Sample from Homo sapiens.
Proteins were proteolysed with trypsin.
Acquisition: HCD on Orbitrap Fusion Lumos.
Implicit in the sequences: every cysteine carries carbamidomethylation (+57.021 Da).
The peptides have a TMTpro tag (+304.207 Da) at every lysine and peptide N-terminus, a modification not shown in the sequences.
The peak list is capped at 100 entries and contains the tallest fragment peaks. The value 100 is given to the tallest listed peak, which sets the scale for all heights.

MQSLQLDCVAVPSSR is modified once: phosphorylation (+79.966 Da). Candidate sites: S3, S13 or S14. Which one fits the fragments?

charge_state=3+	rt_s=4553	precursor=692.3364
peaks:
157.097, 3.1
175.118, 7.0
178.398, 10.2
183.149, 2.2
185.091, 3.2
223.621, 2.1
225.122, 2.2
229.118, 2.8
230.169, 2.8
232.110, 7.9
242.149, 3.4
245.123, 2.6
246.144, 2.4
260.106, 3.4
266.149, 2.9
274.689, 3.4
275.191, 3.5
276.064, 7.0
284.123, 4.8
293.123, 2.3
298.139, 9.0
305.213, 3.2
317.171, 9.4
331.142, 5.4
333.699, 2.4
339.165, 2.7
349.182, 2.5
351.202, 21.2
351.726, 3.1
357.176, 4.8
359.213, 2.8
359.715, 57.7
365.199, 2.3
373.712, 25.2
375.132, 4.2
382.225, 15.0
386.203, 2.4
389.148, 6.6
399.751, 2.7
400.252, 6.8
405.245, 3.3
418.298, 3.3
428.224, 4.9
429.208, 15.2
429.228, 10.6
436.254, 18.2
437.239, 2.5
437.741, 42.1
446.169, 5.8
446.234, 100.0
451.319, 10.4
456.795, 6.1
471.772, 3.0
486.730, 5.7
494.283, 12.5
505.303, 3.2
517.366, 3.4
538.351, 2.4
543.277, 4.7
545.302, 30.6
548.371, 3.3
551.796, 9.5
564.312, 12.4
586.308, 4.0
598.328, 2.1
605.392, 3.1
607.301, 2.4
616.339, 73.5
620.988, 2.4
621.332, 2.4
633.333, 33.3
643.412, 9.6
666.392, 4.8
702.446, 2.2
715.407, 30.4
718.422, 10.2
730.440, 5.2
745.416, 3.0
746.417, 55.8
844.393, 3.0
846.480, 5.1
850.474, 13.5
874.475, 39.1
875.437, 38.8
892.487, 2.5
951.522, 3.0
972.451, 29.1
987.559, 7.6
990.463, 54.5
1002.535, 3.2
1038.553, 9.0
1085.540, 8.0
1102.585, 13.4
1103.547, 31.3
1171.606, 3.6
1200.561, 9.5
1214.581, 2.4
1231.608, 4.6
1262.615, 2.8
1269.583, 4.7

A modification at S3 accounts for y(4) at 446.234, y(6) at 616.339 and y(9) at 990.463, whereas one at S13 does not. S3 fits y(4) at 446.234, y(6) at 616.339 and y(9) at 990.463; the alternative, S14, fails to. The modification is on S3: MQS(ph)LQLDCVAVPSSR.

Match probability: 0.99
Peak labels: {"int PS-CO": 157.097, "y(1)": 175.118, "int PS": 185.091, "y(4)(2+)": 223.621, "int LD": 229.118, "int CV-CO": 232.110, "int LQ": 242.149, "y(2)-NH3": 245.123, "int CV": 260.106, "int DC": 276.064, "cleaved tag": 305.213, "int CVA": 331.142, "y(3)": 349.182, "int QLD": 357.176, "int DCV": 375.132, "int LDC": 389.148, "y(4)-H2O": 428.224, "y(4)-NH3": 429.208, "b(1)": 436.254, "int DCVA": 446.169, "y(4)": 446.234, "y(9)-H2O(2+)": 486.730, "y(10)-H2O(2+)": 543.277, "y(5)": 545.302, "b(2)": 564.312, "y(6)-H2O": 598.328, "y(11)-H2O(2+)": 607.301, "y(6)": 616.339, "b(3)-H3PO4": 633.333, "y(7)": 715.407, "b(4)-H3PO4": 746.417, "b(4)": 844.393, "b(5)-H3PO4": 874.475, "y(8)": 875.437, "b(5)": 972.451, "b(6)-H3PO4": 987.559, "y(9)": 990.463, "b(6)": 1085.540, "b(7)-H3PO4": 1102.585, "y(10)": 1103.547, "b(7)": 1200.561, "y(11)-NH3": 1214.581, "y(11)": 1231.608, "b(8)-H3PO4": 1262.615}